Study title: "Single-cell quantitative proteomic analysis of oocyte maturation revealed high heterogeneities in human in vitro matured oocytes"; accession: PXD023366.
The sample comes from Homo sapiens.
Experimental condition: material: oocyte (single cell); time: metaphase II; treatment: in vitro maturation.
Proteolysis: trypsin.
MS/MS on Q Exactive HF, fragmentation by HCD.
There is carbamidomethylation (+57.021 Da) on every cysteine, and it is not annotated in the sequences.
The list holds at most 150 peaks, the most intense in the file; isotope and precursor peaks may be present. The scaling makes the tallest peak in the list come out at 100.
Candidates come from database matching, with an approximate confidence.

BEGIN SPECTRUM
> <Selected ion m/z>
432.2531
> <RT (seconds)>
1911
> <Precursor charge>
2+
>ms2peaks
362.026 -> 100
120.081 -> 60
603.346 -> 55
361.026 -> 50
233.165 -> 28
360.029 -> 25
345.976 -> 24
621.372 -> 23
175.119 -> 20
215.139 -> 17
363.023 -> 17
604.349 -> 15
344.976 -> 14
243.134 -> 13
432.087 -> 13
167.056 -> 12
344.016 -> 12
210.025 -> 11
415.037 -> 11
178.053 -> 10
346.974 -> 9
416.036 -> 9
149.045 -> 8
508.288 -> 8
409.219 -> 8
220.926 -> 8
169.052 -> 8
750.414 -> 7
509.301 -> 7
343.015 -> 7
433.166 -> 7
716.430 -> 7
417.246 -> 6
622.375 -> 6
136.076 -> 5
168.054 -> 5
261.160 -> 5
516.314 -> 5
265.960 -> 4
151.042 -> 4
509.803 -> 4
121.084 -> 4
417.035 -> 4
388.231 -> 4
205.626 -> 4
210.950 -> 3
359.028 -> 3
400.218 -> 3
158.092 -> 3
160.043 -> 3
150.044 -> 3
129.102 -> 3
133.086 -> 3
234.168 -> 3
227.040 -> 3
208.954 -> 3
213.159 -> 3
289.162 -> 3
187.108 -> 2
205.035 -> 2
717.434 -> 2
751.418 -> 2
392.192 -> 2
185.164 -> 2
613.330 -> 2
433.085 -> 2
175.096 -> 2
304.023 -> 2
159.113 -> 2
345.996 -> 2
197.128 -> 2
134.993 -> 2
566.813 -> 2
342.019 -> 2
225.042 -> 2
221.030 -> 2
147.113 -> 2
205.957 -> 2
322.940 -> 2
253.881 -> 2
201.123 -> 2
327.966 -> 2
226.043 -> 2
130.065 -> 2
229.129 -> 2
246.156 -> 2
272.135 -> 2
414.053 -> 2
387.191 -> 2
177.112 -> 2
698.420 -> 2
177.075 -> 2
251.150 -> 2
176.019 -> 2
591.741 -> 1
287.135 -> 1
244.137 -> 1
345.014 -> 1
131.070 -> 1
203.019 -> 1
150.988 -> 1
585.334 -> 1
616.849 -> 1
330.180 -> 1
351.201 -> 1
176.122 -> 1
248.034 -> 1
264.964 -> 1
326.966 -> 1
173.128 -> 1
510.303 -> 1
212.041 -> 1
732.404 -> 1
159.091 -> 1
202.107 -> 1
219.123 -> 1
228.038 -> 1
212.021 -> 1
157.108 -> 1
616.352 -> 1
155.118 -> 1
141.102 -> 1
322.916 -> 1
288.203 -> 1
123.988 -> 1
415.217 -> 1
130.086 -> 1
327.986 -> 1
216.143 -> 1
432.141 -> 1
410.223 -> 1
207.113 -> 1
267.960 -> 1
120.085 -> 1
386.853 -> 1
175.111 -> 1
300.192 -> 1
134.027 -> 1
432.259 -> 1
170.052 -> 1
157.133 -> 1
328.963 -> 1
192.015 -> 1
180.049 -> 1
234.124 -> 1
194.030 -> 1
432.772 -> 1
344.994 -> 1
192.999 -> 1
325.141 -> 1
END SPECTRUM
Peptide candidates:
1. LELVYAR - strong, 90%
Molecular formula: C40H66N10O11; Precursor error: +0.5 ppm; Bonds covered: 6 of 6; Protein match: Major vault protein (MVP, Q14764); Protein's organism: Homo sapiens; Observed mass: 862.492 Da; Order not shown by the fragments: none
Fragment assignments:
ion	m/z
immonium Y	136.076
y(1)-H2O	157.108
y(1)-NH3	158.092
y(1)	175.119
y(1) 13C	176.122
a(2)	215.139
a(2) 13C	216.143
y(2)-NH3	229.129
b(2)	243.134
b(2) 13C	244.137
y(2)	246.156
y(3)-NH3	392.192
y(3)	409.219
y(3) 13C	410.223
y(4)	508.288
y(5)	621.372
y(5) 13C	622.375
y(6)-H2O	732.404
y(6)	750.414
y(6) 13C	751.418
Looks chimeric with: FLSVLER, 2+, precursor 432.25. Ions: b(2) 261.160, y(3) 417.246, y(4) 516.314, y(5) 603.346, y(6) 716.430